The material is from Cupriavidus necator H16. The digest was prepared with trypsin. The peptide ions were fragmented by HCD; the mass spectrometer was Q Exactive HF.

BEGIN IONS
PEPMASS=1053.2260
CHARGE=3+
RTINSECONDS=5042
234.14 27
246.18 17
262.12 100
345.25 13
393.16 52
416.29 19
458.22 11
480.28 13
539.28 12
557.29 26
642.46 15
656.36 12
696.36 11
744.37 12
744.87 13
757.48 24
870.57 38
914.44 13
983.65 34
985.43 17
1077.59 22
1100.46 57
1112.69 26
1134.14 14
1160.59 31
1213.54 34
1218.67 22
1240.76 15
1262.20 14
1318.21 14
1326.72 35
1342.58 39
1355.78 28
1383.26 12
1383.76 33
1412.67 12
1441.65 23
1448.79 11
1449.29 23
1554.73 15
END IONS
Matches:
  FNMIEQQIRPW(diox)DVLDQEILDLLAVVK [highly likely]
Mods: dioxidation on W11
Elemental formula: C143H229N35O43S
Theoretical neutral mass: 3156.6529 Da
Intensity explained: 61%
Cleavages seen: 17 of 25
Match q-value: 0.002
Annotated peaks: y2 246.18 | b2 262.12 | y3 345.25 | b3 393.16 | y4 416.29 | y6 642.46 | y7 757.48 | y8 870.57 | y9 983.65 | y18^2 1077.59 | y10 1112.69 | y19^2 1134.14 | b9 1160.59 | y11 1240.76 | y21^2 1262.20 | y22-NH3^2 1318.21 | y22^2 1326.72 | y12 1355.78 | y23^2 1383.26 | y23^2 iso1 1383.76 | y24^2 1448.79 | y24^2 iso1 1449.29